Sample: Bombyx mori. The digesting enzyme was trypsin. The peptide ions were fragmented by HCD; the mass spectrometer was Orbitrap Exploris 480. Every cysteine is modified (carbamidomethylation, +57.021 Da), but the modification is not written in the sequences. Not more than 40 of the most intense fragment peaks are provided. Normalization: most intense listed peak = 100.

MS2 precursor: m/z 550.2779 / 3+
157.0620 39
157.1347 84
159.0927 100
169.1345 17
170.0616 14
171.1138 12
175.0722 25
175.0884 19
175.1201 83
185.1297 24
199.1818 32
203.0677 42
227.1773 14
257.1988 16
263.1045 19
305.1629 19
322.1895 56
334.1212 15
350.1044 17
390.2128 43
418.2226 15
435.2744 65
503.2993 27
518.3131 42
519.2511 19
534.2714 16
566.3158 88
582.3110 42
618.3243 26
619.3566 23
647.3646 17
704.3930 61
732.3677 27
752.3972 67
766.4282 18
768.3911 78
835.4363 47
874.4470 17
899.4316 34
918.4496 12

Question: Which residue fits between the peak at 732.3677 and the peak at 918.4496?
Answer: The gap amounts to 186.0819; the matching residue is tryptophan (W) at residue mass 186.0793.

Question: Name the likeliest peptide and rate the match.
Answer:
- AIFDVANWNDISQR	near certain

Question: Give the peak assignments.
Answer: y1 at 175.1201; y3 at 390.2128; y4 at 503.2993; y5 at 618.3243; y6 at 732.3677; y7 at 918.4496; b2 at 185.1297; a2 at 157.1347; immonium W at 159.0927
Looks chimeric with: SDM(+15.99)WMIFR, charge 2, m/z 551.25; its peaks: b2 at 203.0677; y2 at 322.1895; b3 at 350.1044; y3 at 435.2744; y4 at 566.3158; y5 at 752.3972; y6 at 899.4316